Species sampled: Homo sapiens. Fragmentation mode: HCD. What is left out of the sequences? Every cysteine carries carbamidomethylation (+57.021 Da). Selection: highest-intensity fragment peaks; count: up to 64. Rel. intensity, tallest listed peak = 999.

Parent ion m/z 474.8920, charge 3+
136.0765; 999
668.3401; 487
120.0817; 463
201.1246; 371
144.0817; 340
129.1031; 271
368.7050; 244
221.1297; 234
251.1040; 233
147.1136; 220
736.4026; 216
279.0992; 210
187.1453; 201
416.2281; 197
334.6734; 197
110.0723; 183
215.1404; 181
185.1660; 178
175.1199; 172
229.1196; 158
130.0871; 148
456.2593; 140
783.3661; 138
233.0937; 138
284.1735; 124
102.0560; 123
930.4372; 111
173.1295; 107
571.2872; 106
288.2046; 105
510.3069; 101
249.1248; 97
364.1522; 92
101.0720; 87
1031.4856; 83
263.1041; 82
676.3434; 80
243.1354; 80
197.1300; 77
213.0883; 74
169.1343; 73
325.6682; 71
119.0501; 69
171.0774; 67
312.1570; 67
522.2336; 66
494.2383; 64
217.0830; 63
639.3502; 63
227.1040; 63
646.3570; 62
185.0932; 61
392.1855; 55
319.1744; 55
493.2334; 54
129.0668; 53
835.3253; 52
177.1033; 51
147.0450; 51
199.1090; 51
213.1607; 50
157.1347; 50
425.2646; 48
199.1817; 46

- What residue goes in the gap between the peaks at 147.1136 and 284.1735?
  The interval measures 137.0599 and matches histidine (H), residue mass 137.0589.

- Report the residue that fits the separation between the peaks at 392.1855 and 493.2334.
  A residue mass of 101.0477, that of threonine (T), matches the observed gap of 101.0479.

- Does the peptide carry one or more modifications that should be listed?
  None to report.

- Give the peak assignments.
  imm. Y = 136.0765, y6 = 668.3401, imm. F = 120.0817, int(DI-CO) = 201.1246, y1-H2O = 129.1031, int(TF-CO) = 221.1297, a2 = 251.1040, y1 = 147.1136, b2 = 279.0992, int(IT-CO) = 187.1453, y6++ = 334.6734, imm. H = 110.0723, int(IT) = 215.1404, int(DI) = 229.1196, y1-NH3 = 130.0871, y4 = 456.2593, y7 = 783.3661, y2 = 284.1735, y8 = 930.4372, y5 = 571.2872, int(TF) = 249.1248, int(TFD) = 364.1522, y9 = 1031.4856, int(FD) = 263.1041, int(IT-H2O) = 197.1300, int(DP) = 213.0883, y6-H2O++ = 325.6682, int(PDTAH) = 522.2336, int(DT) = 217.0830, int(DP-CO) = 185.0932, b3 = 392.1855, b4 = 493.2334

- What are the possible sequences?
  YDITFDPDTAHK
Reliability: very strong

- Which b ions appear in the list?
  b2, b3 and b4.

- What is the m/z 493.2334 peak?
  The peak at m/z 493.2334 is the ion b4, which here means the first 4 residues (YDIT), charge 1+.